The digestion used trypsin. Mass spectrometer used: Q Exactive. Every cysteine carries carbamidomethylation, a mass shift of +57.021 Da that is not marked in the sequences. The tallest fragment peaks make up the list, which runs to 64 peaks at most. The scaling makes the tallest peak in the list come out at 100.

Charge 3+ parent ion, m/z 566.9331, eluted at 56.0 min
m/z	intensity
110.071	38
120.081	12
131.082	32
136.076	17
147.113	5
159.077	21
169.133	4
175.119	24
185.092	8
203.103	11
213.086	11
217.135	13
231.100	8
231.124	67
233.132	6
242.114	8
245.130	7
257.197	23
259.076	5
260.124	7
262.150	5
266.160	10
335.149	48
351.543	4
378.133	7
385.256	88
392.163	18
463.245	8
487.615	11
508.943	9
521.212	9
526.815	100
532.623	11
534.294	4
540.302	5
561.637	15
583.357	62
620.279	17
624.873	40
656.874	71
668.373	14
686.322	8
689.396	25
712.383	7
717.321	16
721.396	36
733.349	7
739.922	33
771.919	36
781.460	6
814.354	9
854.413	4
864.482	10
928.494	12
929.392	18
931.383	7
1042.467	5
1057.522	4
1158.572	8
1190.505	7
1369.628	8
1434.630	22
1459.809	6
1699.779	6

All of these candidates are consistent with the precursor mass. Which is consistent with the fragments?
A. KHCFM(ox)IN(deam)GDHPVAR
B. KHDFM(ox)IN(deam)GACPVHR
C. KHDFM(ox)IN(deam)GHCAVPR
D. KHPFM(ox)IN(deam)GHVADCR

The answer is D. Compare the matched b and y ions: 3 for A, 3 for B, 3 for C and 9 for D.

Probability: 90%
Competing matches: KHP(ox)FMIN(deam)GHVADCR, 5%
Fragment matches under the best match: y1+ +R = 175.119, y2+ +C = 335.149, y4+ +AD = 521.212, y5+ +V = 620.279, y7+ +GH = 814.354, y8+ +N(deam) = 929.392, y9+ +I = 1042.467, y12++ +PFM(ox) = 717.321, b2+ +KH = 266.160, y12-CH4SO+ = 1369.628, immonium H = 110.071, immonium F = 120.081